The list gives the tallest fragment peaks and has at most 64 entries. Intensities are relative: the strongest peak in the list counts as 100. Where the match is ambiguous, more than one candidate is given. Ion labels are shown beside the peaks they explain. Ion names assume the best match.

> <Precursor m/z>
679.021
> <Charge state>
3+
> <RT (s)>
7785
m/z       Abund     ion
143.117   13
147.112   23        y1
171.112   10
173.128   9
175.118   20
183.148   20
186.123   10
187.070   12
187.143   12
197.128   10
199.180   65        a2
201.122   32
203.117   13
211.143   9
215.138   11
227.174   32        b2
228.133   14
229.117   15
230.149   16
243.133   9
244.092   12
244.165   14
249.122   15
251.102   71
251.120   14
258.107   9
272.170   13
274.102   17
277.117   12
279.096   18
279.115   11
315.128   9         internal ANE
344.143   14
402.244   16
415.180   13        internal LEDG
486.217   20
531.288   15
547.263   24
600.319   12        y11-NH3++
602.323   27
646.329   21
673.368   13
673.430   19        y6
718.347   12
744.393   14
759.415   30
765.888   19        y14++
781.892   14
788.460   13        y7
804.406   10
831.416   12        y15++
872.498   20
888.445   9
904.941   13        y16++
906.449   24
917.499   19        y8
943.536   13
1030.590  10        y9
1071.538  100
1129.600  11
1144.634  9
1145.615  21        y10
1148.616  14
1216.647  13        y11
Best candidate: LLFMANEADLEDGLSIRK (secure)
Chemical formula: C89H147N23O29S
Calculated mass: 2034.0456 Da
Intensity explained: 25%
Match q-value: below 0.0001
Protein's organism: Sparus aurata
Measured neutral mass: 2034.041 Da
Stretches of unproven order: A5-E7, G13-R17

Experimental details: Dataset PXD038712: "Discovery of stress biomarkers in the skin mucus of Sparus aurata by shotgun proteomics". The sample was sourced from Sparus aurata. Digest: trypsin. The instrument used was Q Exactive.